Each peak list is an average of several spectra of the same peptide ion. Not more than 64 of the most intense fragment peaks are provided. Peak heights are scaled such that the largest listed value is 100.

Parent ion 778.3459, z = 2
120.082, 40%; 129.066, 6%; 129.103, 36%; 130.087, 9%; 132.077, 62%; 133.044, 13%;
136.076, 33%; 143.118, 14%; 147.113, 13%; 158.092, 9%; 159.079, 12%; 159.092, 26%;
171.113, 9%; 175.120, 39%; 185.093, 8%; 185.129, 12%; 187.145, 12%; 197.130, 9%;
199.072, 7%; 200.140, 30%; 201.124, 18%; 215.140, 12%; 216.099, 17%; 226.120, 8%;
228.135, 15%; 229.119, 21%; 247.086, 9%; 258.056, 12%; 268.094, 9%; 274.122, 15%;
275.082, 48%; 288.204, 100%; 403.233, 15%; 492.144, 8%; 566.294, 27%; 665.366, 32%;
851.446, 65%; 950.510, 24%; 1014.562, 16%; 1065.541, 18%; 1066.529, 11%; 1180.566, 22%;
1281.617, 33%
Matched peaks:
175.120 y(1)
288.204 y(2)
403.233 y(3)
566.294 y(4)
665.366 y(5)
851.446 y(6)
950.510 y(7)
1065.541 y(8)
1180.566 y(9)
1281.617 y(10)
275.082 b(2)
158.092 y(1)-NH3
258.056 b(2)-NH3
247.086 a(2)
201.124 int(DL-CO)
229.119 int(DL)
492.144 int(C[Carbamidomethyl]TDD)
133.044 C(cam) immonium
136.076 Y immonium
159.092 W immonium
1066.529 y(8) isotope
Best hit: NC[Carbamidomethyl]TDDVWVYDLR, 99%
PTMs: carbamidomethylation on C2
Molecular formula: C67H98N18O23S
Matched intensity: 61%
Bonds covered: 10 of 11
Protein's organism: Escherichia coli
Residues the ladder does not order: N1-C2

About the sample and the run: Sampled organism(s): Escherichia coli. Peptides were fragmented with HCD.